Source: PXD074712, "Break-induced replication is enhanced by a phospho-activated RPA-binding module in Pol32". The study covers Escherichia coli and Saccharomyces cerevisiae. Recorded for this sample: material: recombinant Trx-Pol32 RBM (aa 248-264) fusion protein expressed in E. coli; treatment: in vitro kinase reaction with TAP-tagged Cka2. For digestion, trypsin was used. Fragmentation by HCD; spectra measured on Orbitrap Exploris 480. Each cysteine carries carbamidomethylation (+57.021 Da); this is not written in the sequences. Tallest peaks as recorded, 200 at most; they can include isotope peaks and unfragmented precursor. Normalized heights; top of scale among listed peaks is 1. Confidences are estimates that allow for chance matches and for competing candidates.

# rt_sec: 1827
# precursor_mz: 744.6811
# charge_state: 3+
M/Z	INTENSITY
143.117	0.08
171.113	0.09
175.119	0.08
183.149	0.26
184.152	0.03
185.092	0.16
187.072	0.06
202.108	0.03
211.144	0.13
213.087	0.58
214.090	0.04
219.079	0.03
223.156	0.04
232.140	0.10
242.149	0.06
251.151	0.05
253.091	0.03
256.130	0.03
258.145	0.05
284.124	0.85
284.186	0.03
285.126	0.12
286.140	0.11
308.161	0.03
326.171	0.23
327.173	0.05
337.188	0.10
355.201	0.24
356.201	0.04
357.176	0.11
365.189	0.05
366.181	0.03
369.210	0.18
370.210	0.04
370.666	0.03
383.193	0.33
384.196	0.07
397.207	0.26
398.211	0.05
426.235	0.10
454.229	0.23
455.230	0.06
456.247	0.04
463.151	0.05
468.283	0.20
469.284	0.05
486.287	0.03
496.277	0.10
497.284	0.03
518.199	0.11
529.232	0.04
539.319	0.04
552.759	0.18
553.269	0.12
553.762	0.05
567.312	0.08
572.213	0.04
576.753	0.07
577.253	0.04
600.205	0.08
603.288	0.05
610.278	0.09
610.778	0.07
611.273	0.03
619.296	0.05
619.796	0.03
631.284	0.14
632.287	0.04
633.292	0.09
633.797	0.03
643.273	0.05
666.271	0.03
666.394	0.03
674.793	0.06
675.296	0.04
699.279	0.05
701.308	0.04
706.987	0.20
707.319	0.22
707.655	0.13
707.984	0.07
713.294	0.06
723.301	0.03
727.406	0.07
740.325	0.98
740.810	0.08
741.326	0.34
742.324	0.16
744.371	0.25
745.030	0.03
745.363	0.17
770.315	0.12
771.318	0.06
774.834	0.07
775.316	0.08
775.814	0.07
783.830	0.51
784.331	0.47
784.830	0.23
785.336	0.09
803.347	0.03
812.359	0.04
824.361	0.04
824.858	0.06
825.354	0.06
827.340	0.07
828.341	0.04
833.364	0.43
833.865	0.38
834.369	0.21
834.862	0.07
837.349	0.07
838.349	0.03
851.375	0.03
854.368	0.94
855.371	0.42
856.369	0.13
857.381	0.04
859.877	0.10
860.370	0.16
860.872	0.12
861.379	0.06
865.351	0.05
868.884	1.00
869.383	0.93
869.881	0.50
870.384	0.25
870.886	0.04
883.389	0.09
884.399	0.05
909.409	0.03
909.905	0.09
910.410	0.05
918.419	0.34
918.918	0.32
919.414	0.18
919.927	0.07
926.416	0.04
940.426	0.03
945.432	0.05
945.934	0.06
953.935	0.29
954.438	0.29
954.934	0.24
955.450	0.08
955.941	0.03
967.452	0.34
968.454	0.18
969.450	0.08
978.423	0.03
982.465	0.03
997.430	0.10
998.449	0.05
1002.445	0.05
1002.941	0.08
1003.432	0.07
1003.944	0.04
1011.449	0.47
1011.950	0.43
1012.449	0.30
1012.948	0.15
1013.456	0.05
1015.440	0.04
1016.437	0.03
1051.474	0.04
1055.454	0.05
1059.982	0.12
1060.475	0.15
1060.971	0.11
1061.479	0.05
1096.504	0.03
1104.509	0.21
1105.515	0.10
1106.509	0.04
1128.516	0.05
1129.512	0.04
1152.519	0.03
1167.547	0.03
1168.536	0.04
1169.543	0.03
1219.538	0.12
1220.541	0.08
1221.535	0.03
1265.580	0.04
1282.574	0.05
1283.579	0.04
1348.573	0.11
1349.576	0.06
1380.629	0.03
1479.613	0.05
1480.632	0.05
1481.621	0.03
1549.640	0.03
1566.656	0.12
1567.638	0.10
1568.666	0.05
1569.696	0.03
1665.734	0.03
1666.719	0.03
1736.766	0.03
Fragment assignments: 868.88 = y15++; 740.33 = y6+; 854.37 = y7+; 869.38 = y15++ M+1; 284.12 = internal-PDA; 213.09 = internal-PD; 783.83 = y13++; 869.88 = y15++ M+2; 1011.45 = y18++; 784.33 = y13++ M+1; 1011.95 = y18++ M+1; 833.36 = y14++; 855.37 = y7+ M+1; 833.87 = y14++ M+1; 741.33 = y6+ M+1; 918.42 = y16++; 967.45 = y8+; 383.19 = internal-PDAV; 918.92 = y16++ M+1; 1012.45 = y18++ M+2; 953.94 = y17++; 954.44 = y17++ M+1; 183.15 = a2+; 397.21 = b4+; 870.38 = y15++ M+3; 954.93 = y17++ M+2; 784.83 = y13++ M+2; 454.23 = internal-PDAVA; 326.17 = b3+; 707.32 = y19+++ M+1; 834.37 = y14++ M+2; 1104.51 = y9+; 468.28 = a5+; 706.99 = y19+++; 968.45 = y8+ M+1; 919.41 = y16++ M+2; 369.21 = a4+; 552.76 = y9++; 185.09 = internal-PD-CO; 742.32 = y6+ M+2; 860.37 = y15-NH3++; 1012.95 = y18++ M+3; 1060.48 = y19++ M+1; 211.14 = b2+; 856.37 = y7+ M+2; 707.66 = y19+++ M+2; 1566.66 = y13+; 1059.98 = y19++; 860.87 = y15-NH3++ M+1; 285.13 = internal-PDA M+1; 1219.54 = y10+; 357.18 = internal-DAVA; 1348.57 = y11+; 1060.97 = y19++ M+2; 286.14 = internal-DAV; 232.14 = y2+; 859.88 = y15-H2O++; 496.28 = b5+; 1105.52 = y9+ M+1; 610.28 = y10++; 171.11 = internal-AV; 785.34 = y13++ M+3; 909.91 = y16-NH3++; 633.29 = b12++; 775.32 = y13-NH3++; 1220.54 = y10+ M+1; 1002.94 = y18-NH3++; 969.45 = y8+ M+2; 567.31 = b6+; 175.12 = y1+; 143.12 = internal-AV-CO; 384.20 = internal-PDAV M+1; 775.81 = y13-NH3++ M+1; 707.98 = y19+++ M+3; 837.35 = y7-NH3+; 610.78 = y10++ M+1; 242.15 = internal-AVA; 825.35 = y14-NH3++ M+1; 1349.58 = y11+ M+1; 861.38 = y15-NH3++ M+2; 455.23 = internal-PDAVA M+1; 187.07 = internal-DA; 674.79 = y11++; 824.86 = y14-NH3++; 643.27 = y5+; 398.21 = b4+ M+1; 258.15 = internal-AVS; 910.41 = y16-NH3++ M+1; 1479.61 = y12+; 463.15 = internal-SMED; 1061.48 = y19++ M+3; 1128.52 = b11+; 1002.45 = y18-H2O++; 469.28 = a5+ M+1; 251.15 = internal-HI; 327.17 = b3+ M+1; 529.23 = y4+; 214.09 = internal-PD M+1; 675.30 = y11++ M+1; 370.21 = a4+ M+1; 824.36 = y14-H2O++; 223.16 = internal-HI-CO; 539.32 = a6+; 1265.58 = b12+; 1129.51 = b11+ M+1; 723.30 = y6-NH3+; 253.09 = internal-DH; 1549.64 = y13-NH3+; 909.41 = y16-H2O++; 370.67 = y6++; 1736.77 = y15+; 497.28 = b5+ M+1; 633.80 = b12++ M+1; 838.35 = y7-NH3+ M+1; 308.16 = b3-H2O+; 1665.73 = y14+; 184.15 = a2+ M+1; 219.08 = internal-SM; 1221.54 = y10+ M+2
What it could be:
- LPDAVAVSMEDHINPNCHGR, probability 99%
Formula: C92H146N30O31S2
Theoretical neutral mass: 2231.0212 Da
Intensity explained: 82%
From protein: UDP-N-acetylmuramoyl-L-alanyl-D-glutamate--2,6-diaminopimelate ligase (murE, Q8X9Z2)
Position in protein: 253-272
Protein's organism: Escherichia coli
Order taken from the database: C17-H18